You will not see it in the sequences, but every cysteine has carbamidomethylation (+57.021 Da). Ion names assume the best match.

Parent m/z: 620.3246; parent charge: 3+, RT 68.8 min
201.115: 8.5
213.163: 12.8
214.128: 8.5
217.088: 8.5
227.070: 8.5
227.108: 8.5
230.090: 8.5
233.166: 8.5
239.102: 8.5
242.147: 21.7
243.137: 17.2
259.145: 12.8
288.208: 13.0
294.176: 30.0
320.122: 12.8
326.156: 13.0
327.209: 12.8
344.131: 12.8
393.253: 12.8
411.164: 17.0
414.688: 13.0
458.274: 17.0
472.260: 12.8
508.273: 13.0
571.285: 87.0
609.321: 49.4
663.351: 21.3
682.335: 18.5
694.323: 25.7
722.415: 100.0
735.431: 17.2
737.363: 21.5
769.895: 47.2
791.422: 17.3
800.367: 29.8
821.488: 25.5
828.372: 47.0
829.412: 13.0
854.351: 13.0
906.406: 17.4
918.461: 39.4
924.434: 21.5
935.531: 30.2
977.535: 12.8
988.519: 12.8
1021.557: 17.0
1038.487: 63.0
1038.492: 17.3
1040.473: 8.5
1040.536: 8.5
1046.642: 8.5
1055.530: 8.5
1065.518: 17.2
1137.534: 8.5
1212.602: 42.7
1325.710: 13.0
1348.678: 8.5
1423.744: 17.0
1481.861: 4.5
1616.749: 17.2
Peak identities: y2 at 294.18; y3 at 393.25; y5 at 609.32; y6 at 722.42; y7 at 821.49; y8 at 935.53; b9 at 924.43; b10 at 1038.49; b11 at 1137.53; y15-NH3++ at 829.41; internal-TGHD at 411.16
Peptide: IATGHDLSENVLDTVFK
Estimated confidence: fairly high
Other candidates: n/a
PTMs: none; Error: +2.5 ppm; Share of listed intensity explained: 30%; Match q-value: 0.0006; Residues whose order the peaks leave open: I1-E9, D13-T14, F16-K17

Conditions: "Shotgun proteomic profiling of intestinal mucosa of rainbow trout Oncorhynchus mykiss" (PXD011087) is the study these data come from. The specimen is from Oncorhynchus mykiss. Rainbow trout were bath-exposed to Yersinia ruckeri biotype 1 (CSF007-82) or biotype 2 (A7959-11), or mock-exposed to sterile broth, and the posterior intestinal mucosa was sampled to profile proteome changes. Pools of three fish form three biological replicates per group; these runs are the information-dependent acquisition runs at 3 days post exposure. Experimental condition: material: posterior intestinal mucosa; treatment: Yersinia ruckeri biotype 1 (CSF007-82) bath exposure; time: 3 days post exposure; extract: FASP tryptic digest. Proteins were digested with trypsin. Instrument for these spectra: TripleTOF 5600.